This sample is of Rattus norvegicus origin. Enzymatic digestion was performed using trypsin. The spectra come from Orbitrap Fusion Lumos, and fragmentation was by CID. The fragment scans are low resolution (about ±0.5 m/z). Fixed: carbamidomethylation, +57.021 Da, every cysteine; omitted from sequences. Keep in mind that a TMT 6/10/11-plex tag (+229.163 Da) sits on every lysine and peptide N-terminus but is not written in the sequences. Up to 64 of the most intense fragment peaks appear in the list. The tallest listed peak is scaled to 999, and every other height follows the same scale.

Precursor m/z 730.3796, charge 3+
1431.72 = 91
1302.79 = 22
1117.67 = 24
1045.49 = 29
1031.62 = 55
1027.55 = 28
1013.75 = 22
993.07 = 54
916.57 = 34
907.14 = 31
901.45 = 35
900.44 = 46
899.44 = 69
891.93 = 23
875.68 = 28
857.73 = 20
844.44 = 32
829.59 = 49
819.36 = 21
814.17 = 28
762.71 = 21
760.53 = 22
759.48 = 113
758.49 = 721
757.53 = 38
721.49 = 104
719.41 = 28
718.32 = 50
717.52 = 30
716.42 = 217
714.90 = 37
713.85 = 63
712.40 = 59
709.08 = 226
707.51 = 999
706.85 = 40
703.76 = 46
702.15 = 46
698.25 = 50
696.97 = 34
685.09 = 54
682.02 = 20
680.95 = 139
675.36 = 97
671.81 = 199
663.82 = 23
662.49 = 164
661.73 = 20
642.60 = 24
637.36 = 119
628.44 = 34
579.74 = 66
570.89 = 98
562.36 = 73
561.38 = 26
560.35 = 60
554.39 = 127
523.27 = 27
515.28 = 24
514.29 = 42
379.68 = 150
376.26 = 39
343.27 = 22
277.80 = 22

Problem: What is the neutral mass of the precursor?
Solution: M = (m/z − 1.00728) × 3 = 2188.117 Da.

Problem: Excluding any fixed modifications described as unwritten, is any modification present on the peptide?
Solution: No modification to report.

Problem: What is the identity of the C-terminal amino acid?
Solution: That is tryptophan (W).

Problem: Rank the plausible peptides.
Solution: EGVCPEGSIDSAPVKW (firm)

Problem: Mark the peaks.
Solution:
562.36: y(2)+
758.49: y(4)+
379.68: y(4)++
829.59: y(5)+
916.57: y(6)+
1031.62: y(7)+
675.36: b(4)+
1045.49: b(8)+
523.27: b(8)++
637.36: b(10)++
680.95: b(11)++
1431.72: b(12)+
716.42: b(12)++
993.07: b(15)++
514.29: b(8)-H2O++
570.89: b(9)-H2O++
671.81: b(11)-H2O++
707.51: b(12)-H2O++
759.48: y(4)+ 13C